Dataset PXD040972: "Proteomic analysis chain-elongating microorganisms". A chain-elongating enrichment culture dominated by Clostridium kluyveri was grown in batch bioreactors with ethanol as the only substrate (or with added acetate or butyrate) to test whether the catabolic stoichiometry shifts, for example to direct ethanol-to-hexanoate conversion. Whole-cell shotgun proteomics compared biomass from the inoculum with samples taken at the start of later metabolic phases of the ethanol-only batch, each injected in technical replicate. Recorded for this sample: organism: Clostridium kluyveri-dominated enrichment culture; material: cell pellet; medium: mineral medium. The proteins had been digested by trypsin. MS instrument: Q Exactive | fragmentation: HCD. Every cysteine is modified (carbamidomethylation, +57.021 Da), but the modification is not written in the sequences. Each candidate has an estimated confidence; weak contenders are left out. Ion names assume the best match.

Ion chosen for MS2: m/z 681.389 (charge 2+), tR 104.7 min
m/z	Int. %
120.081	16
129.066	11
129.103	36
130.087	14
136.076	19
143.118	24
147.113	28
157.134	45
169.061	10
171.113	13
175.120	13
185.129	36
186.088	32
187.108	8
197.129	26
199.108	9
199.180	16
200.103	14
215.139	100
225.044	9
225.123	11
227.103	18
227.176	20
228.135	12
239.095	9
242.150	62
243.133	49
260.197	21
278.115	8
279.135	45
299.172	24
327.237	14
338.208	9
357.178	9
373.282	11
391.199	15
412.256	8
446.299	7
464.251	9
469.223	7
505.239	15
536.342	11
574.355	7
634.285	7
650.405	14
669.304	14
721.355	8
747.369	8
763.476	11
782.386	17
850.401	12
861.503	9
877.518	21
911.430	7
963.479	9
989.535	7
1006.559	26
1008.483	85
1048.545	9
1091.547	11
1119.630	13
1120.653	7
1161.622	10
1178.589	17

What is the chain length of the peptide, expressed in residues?
Length: 11 residues.

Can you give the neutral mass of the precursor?
Mass (neutral) 1360.763 Da, computed as (m/z − 1.00728) × 2.

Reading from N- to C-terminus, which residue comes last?
Lysine, i.e. K.

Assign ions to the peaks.
147.113 y1 +K | 260.197 y2 +L | 373.282 y3 +I | 536.342 y4 +Y | 763.476 y6 +IN | 877.518 y7 +N | 1006.559 y8 +E | 1119.630 y9 +L | 243.133 b2 +EL | 129.103 y1-H2O | 130.087 y1-NH3 | 989.535 y8-NH3 | 225.123 b2-H2O | 338.208 b3-H2O | 215.139 a2 | 357.178 LEN internal | 391.199 INY internal | 505.239 NINY internal | 136.076 imm Y

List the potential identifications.
* ELLENINYILK | firm

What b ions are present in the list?
b2.

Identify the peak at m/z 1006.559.
It is y8 at m/z 1006.559: the last 8 residues (ENINYILK), charge 1+.

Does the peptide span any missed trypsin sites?
There are none.